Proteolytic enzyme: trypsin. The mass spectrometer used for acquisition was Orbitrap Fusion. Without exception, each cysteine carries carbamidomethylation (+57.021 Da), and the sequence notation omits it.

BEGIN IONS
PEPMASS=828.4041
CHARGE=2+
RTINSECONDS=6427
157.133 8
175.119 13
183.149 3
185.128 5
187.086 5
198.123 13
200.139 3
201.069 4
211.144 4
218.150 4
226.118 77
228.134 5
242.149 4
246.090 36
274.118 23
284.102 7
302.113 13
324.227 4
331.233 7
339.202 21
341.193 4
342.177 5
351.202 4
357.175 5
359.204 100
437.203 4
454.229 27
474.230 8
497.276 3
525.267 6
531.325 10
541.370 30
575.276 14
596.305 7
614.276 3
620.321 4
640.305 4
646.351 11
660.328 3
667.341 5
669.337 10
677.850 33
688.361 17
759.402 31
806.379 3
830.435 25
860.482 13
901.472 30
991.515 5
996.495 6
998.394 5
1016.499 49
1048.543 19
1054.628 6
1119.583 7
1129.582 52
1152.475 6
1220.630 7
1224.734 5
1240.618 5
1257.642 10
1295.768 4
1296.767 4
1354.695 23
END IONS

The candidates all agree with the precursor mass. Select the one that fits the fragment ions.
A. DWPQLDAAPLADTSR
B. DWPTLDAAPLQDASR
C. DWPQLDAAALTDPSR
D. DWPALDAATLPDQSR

Answer: C

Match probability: 99%
Marked peaks: int(AL-CO) at 157.133, y1 at 175.119, int(AL) at 185.128, int(PQ-CO) at 198.123, int(PQ) at 226.118, int(QL) at 242.149, a2 at 274.118, b2-H2O at 284.102, b2 at 302.113, int(PQL) at 339.202, y3-H2O at 341.193, y3-NH3 at 342.177, int(QLD) at 357.175, y3 at 359.204, int(PQLD) at 454.229, y4 at 474.230, int(PQLDA) at 525.267, y5 at 575.276, int(PQLDAA) at 596.305, y12-H2O^2+ at 620.321, b5 at 640.305, y13-NH3^2+ at 669.337, y13^2+ at 677.850, y6 at 688.361, y7 at 759.402, y8 at 830.435, y9 at 901.472, y10 at 1016.499, y11 at 1129.582, y12-NH3 at 1240.618, y12 at 1257.642, y13 at 1354.695
Another precursor seems to contribute: MNIAGLNAQTVPILAK, charge 2, m/z 827.47; its peaks: y2 at 218.150, b2 at 246.090, y3 at 331.233, y5 at 541.370, y10 at 1054.628, y12 at 1224.734, y13 at 1295.768